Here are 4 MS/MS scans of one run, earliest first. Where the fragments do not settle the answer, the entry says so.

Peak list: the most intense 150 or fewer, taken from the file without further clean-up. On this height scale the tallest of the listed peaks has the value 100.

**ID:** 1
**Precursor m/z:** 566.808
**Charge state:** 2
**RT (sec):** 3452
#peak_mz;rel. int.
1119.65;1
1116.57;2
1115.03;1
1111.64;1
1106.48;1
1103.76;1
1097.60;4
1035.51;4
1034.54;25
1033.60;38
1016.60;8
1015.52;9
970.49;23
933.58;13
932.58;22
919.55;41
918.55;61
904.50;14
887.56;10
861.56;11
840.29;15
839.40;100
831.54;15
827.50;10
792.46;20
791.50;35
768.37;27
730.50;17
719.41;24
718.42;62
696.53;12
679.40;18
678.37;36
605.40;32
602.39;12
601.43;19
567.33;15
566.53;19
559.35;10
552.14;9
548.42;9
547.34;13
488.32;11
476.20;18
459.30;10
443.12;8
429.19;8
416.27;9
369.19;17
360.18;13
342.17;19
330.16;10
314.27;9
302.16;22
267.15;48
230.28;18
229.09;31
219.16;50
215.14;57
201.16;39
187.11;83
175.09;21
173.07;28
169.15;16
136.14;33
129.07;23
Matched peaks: 129.07 -> y1-H2O, 187.11 -> a2, 215.14 -> b2, 302.16 -> b3, 416.27 -> y7^2+, 459.30 -> y4-NH3, 476.20 -> y4, 605.40 -> y5, 718.42 -> y6, 719.41 -> y6 isotope, 831.54 -> y7, 839.40 -> b8-H2O, 840.29 -> b8-H2O isotope, 918.55 -> y8, 919.55 -> y8 isotope, 1015.52 -> y9-H2O, 1033.60 -> y9, 1034.54 -> y9 isotope
Interpretation: VDSLLESLEK
Conf.: 0.85
Close rivals: other, 0.15
Theoretical neutral mass: 1131.6023 Da | Observed mass: 1131.601 Da

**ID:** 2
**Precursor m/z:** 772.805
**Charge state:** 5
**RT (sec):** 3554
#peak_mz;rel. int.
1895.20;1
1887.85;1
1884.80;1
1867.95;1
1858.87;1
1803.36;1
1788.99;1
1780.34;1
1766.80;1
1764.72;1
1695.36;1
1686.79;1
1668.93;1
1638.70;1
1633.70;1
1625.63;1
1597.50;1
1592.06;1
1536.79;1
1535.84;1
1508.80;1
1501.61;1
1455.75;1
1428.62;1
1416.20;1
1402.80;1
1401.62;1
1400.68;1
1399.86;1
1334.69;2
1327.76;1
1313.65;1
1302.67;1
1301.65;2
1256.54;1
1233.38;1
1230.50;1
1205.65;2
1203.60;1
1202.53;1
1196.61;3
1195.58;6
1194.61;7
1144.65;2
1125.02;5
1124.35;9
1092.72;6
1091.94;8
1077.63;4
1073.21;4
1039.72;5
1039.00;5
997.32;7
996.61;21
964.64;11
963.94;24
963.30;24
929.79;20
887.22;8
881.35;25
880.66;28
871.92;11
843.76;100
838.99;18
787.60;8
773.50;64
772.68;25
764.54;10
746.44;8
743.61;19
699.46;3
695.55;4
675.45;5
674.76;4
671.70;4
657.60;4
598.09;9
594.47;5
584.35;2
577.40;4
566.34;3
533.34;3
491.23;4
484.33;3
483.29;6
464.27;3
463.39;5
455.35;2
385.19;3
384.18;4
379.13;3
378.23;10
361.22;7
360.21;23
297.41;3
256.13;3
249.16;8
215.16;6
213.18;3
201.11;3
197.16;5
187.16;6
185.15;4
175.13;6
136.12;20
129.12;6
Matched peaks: 136.12 -> imm. Y, 175.13 -> y1, 187.16 -> a2, 197.16 -> b2-H2O, 215.16 -> b2, 360.21 -> b3-H2O, 361.22 -> b3-H2O isotope, 378.23 -> b3, 379.13 -> b3 isotope, 463.39 -> a4, 491.23 -> b4, 533.34 -> y5, 598.09 -> y12^2+, 675.45 -> y7, 743.61 -> y15^2+, 746.44 -> y8 or b7, 843.76 -> y17^2+, 880.66 -> y26^3+, 887.22 -> y18^2+, 929.79 -> y27^3+, 963.30 -> y28^3+, 964.64 -> b17-H2O^2+, 996.61 -> y10, 1091.94 -> y32^3+, 1124.35 -> y33^3+, 1144.65 -> b21^2+, 1194.61 -> y12, 1195.58 -> y12 isotope
Interpretation: ITYIPGTQVTFPPRPYNAASLSPGHPTHLAAAASAER
Conf.: 0.99
Close rivals: none
Theoretical neutral mass: 3858.9806 Da | Observed mass: 3858.989 Da

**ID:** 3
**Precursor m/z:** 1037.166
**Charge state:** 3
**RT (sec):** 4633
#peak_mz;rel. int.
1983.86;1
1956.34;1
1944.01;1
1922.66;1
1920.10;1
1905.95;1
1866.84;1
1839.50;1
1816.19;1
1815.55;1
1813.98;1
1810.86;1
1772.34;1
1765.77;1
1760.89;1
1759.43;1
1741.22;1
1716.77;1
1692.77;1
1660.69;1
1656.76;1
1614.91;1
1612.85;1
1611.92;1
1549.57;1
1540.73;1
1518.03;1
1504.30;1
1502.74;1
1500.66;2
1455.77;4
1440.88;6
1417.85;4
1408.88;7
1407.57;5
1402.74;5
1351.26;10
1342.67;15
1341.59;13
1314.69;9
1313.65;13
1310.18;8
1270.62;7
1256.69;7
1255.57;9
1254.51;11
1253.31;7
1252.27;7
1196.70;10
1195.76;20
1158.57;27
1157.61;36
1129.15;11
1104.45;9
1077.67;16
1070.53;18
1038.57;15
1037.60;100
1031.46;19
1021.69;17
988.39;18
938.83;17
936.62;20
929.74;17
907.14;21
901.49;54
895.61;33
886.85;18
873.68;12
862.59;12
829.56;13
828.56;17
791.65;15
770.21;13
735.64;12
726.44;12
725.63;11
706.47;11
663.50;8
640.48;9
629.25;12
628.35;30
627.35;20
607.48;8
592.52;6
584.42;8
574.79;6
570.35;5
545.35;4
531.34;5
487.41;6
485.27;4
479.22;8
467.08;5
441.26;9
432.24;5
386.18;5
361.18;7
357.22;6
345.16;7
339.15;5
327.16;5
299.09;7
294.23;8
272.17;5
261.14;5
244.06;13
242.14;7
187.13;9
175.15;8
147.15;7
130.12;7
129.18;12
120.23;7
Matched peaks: -
Interpretation: unassigned
Observed mass: 3108.476 Da

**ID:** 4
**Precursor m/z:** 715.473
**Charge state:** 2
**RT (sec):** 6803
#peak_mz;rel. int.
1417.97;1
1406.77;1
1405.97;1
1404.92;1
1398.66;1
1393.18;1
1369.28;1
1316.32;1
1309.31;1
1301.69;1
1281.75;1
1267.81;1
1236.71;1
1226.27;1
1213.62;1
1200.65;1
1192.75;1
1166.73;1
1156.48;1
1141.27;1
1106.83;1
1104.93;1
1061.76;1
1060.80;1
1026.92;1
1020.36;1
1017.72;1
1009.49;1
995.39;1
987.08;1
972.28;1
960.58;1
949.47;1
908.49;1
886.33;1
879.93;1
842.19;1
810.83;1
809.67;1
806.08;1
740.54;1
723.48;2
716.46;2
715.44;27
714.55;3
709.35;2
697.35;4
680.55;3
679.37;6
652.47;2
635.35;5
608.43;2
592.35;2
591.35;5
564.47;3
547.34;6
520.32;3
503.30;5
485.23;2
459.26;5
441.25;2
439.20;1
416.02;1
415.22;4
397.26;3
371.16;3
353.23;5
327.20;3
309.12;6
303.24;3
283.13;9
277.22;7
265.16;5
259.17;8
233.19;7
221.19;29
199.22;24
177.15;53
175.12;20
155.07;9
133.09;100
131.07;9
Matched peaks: -
Interpretation: no reliable match
Observed mass: 1428.931 Da

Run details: Organism: Mus musculus. For digestion, trypsin was used. Run on Orbitrap Fusion, fragmented with HCD. Low-resolution MS/MS; allow 0.5 m/z on fragment masses.